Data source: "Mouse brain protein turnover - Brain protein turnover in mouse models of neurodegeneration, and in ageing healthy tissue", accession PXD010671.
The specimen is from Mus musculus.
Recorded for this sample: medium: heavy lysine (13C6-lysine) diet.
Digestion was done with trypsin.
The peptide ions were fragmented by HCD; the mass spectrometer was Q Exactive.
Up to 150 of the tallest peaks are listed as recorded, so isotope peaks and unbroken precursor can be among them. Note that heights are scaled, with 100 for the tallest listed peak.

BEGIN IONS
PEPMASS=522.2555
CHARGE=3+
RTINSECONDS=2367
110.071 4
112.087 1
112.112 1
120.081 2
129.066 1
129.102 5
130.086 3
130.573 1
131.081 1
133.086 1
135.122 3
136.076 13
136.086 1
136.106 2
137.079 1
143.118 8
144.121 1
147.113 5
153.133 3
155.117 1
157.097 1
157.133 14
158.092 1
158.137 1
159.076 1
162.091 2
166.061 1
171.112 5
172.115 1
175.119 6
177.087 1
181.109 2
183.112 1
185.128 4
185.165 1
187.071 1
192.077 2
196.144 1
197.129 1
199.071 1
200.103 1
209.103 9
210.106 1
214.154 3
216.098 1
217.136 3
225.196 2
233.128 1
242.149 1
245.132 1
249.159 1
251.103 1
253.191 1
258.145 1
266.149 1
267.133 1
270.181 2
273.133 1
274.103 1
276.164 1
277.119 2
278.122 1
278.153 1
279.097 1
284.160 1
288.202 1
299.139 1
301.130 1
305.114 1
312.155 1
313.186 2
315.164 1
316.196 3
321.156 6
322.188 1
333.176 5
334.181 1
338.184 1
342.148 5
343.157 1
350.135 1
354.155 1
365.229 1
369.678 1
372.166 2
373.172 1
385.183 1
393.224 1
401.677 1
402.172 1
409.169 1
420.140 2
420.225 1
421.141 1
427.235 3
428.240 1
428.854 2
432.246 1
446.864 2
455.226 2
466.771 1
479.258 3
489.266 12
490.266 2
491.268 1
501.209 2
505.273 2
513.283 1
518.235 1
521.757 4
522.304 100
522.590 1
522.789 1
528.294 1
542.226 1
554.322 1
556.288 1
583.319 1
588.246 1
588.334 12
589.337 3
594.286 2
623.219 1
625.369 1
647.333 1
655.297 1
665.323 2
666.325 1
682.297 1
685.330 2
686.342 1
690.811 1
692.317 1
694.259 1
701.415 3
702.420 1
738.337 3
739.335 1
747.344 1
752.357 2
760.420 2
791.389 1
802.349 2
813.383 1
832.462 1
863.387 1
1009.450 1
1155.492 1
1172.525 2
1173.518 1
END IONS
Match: AIAHYEQSADYYK[Label:13C(6)]
Match confidence: almost certain
Formula: C65[13C]6H99N17O23 | Error: +9.3 ppm | Explained intensity: 22% | Residues the ladder does not order: A1-I2
Annotation: 110.071 immonium H, 135.122 y1-H2O, 136.076 immonium Y, 136.106 y1-NH3, 137.079 immonium Y M+1, 153.133 y1, 157.133 a2, 158.137 a2 M+1, 185.128 b2, 274.103 internal SAD, 316.196 y2, 322.188 internal IAH, 350.135 internal ADY, 365.229 a4, 372.166 internal AHY, 373.172 internal AHY M+1, 393.224 b4, 479.258 y3, 501.209 internal AHYE, 528.294 a5, 556.288 b5, 594.286 y4, 655.297 y10^2+, 665.323 y5, 666.325 y5 M+1, 682.297 y11-NH3^2+, 685.330 b6, 690.811 y11^2+, 752.357 y6, 813.383 b7, 863.387 y7-NH3, 1009.450 y8, 1155.492 y9-NH3, 1172.525 y9